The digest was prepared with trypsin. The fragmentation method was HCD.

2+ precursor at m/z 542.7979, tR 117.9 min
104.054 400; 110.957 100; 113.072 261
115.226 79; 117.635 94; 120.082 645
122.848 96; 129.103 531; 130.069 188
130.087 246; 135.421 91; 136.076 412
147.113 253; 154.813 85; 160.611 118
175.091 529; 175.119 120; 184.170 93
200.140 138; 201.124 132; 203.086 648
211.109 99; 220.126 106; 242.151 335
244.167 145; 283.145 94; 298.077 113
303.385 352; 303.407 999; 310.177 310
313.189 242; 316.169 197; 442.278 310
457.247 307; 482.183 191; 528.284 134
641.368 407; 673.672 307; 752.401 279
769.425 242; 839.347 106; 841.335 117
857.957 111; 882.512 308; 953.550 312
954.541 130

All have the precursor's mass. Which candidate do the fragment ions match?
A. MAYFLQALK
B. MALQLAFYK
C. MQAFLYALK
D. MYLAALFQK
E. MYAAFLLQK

Answer: B

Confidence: confident
Labelled peaks:
m/z 104.05: immonium M
m/z 120.08: immonium F
m/z 129.10: y1-H2O
m/z 130.09: y1-NH3
m/z 136.08: immonium Y
m/z 147.11: y1
m/z 175.09: a2
m/z 203.09: b2
m/z 242.15: internal LQ
m/z 310.18: y2
m/z 313.19: internal ALQ
m/z 316.17: b3
m/z 457.25: y3
m/z 528.28: y4
m/z 641.37: y5
m/z 752.40: y6-NH3
m/z 769.43: y6
m/z 882.51: y7
m/z 953.55: y8